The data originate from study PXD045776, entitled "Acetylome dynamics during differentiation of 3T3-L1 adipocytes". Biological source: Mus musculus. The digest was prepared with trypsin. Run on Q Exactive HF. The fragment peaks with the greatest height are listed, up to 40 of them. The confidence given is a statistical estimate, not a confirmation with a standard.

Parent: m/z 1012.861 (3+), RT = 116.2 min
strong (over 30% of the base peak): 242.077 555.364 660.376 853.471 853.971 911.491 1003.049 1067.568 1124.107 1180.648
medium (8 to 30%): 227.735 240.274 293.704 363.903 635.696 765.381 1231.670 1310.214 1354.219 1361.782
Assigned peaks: y4 = 555.364, y11(2+) = 660.376, y14(2+) +C[Carbamidomethyl]IL = 853.471, y17(2+) +ALD = 1003.049, y18(2+) +E = 1067.568, y19(2+) +L = 1124.107, y20(2+) +L = 1180.648, y23(2+) +GTT = 1310.214, b3-H2O = 242.077, y14(2+) M+1 = 853.971
First choice: DGSASGTTLLEALDC[Carbamidomethyl]ILPPTRPTDK[Acetyl]PLR (confidence 0.90)
Modified residues: carbamidomethylation on C15 and acetylation on K25
Matched intensity: 72%
Cleavages seen: 8 of 27
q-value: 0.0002
Observed mass: 3035.561 Da
Order not shown by the fragments: D1-S5, G6-T8, A12-D14, C15-L17, P18-D24, K25-R28